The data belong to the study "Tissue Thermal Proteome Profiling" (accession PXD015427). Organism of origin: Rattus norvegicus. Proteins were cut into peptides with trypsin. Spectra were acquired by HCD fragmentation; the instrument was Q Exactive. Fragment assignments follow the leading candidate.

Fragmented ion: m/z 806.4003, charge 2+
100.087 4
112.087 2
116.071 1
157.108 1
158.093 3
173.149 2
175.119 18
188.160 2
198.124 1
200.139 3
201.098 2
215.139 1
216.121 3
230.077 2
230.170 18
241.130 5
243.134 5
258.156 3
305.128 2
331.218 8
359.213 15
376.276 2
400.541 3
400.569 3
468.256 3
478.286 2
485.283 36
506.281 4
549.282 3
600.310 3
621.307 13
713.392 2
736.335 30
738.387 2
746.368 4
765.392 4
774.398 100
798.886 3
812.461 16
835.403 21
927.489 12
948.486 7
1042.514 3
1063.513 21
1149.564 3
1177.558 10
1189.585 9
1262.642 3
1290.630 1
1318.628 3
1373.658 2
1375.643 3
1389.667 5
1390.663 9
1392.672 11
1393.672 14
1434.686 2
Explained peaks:
y1: 175.119
y4: 549.282
b1: 359.213
b2: 506.281
b3: 621.307
b4: 736.335
b5: 835.403
b6: 948.486
b7: 1063.513
b8: 1177.558
b9: 1290.630
y1-H2O: 157.108
y1-NH3: 158.093
y2-CH4SO: 258.156
y2-NH3: 305.128
y4-CH4SO: 485.283
y5-CH4SO: 600.310
y6-CH4SO: 713.392
y7-CH4SO: 812.461
y8-CH4SO: 927.489
y9-CH4SO: 1042.514
y10-CH4SO: 1189.585
a1: 331.218
a2: 478.286
a8: 1149.564
a9: 1262.642
prec-CH4SO++: 774.398
imm R-NH3: 112.087
tag ion: 230.170
Best hit: (+229.16)-EFDDVIDNIM(+15.99)R
Match confidence: confident, 99%
Other contenders: n/a
PTMs: a TMT 6/10/11-plex tag on the N-terminus and oxidation on M10
Molecular formula: C66[13C]4H111N16[15N]O24S
Calculated mass: 1610.7813 Da
Precursor mass error: +2.9 ppm
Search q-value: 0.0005